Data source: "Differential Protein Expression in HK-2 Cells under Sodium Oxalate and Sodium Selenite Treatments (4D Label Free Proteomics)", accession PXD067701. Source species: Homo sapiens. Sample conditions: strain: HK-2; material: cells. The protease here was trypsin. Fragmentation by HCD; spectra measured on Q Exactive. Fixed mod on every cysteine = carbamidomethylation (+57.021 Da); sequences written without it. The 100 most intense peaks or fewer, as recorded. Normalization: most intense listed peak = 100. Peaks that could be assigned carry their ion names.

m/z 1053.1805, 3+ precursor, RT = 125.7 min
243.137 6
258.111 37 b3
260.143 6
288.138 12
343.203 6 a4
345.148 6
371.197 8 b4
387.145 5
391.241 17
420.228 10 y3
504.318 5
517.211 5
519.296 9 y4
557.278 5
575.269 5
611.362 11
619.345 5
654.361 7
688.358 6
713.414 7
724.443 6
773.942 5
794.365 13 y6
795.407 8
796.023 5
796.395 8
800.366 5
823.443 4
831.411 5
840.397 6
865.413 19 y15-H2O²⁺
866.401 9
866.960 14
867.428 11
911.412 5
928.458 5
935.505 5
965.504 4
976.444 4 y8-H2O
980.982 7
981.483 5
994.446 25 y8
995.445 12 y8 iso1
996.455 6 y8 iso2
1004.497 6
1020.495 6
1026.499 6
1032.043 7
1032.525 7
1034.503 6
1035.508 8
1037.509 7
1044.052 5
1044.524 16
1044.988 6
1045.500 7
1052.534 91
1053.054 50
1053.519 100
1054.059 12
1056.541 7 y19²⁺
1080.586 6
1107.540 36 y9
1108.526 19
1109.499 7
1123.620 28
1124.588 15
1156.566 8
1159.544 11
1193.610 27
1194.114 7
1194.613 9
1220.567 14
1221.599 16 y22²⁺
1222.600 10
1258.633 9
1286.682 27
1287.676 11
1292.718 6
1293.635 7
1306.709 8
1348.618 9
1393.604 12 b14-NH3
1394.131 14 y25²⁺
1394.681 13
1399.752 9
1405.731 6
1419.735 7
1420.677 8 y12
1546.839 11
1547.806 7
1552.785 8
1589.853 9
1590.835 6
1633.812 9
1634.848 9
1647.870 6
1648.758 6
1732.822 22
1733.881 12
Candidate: GAEISEENSEGGLHVDLAQ(deam)IIEACDVCLK, 0.70; alternatively GAEISEEN(deam)SEGGLHVDLAQIIEACDVCLK, 0.05; alternatively GAEISEENSEGGLHVDLAQIIEACDVCLK selected as M+1, 0.05
Measured neutral mass: 3156.520 Da